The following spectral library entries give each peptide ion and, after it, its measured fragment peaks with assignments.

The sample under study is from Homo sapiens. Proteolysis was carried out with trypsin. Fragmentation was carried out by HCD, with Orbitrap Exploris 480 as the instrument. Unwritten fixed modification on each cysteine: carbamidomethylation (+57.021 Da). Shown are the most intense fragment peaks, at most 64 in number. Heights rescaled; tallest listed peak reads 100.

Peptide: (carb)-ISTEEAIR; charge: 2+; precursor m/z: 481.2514
120.08 5
129.10 100 a1
130.09 5
133.04 3
136.08 8
143.08 2
145.06 4
147.11 5
155.12 1
157.10 27 b1
157.13 2 AI-CO internal
158.09 2 y1-NH3
161.09 2 ST-CO internal
171.08 2 ST-H2O internal
173.05 4
173.13 5
175.12 15 y1
183.11 2
183.15 1
185.13 2 AI internal
189.09 2 ST internal
197.13 2
199.11 2
201.12 3
203.10 2 TE-CO internal
211.14 1
213.09 1 TE-H2O internal
223.15 2
226.12 4 b2-H2O
227.03 3
231.10 3 TE internal
240.13 1
242.15 2
244.13 2 b2
244.16 4
246.13 2
259.09 1 EE internal
271.18 2 y2-NH3
275.17 2
288.20 4 y2
300.12 1
309.16 2
327.17 1 b3-H2O
330.13 2 EEA internal
342.21 2 y3-NH3
359.24 10 y3
375.16 1
388.25 1
406.14 2
416.29 3
447.17 2
470.27 2 y4-H2O
488.28 19 y4
518.21 2
599.32 2 y5-H2O
617.32 19 y5
629.33 2
718.37 21 y6
757.41 3
769.38 15
787.39 4
805.40 66 y7
815.39 2
818.20 2
Match confidence: 90%